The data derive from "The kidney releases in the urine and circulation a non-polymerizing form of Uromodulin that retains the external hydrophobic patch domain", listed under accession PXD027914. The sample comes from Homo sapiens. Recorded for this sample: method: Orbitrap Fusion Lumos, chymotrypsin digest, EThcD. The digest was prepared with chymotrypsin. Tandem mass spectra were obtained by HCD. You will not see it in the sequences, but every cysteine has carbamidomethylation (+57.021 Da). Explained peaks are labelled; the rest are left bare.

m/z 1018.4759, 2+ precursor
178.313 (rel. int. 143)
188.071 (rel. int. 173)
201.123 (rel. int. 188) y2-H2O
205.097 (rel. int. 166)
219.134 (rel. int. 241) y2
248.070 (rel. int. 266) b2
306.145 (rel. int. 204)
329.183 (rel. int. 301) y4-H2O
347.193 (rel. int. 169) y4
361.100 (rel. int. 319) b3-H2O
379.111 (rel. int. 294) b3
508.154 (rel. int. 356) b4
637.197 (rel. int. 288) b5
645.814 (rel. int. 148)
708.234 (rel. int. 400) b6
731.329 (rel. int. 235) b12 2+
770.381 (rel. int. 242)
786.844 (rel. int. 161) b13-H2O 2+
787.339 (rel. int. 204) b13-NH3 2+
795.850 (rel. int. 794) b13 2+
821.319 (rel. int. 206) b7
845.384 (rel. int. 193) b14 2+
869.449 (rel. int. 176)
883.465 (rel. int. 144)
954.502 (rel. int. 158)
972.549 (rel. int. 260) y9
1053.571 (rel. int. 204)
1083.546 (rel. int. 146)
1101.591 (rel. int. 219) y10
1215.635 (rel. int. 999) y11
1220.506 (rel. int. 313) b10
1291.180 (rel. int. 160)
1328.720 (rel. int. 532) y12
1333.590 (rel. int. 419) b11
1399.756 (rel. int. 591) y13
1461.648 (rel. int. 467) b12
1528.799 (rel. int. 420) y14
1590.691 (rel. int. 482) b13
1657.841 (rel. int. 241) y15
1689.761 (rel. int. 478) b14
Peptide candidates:
#1 CSMEEAINERIQEVAGSL - 99%
Modifications: only the fixed ones | Molecular formula: C82H138N24O32S2 | Share of listed intensity explained: 83% | Bond coverage: 14 of 17 | Protein match: Resistin (RETN, Q9HD89)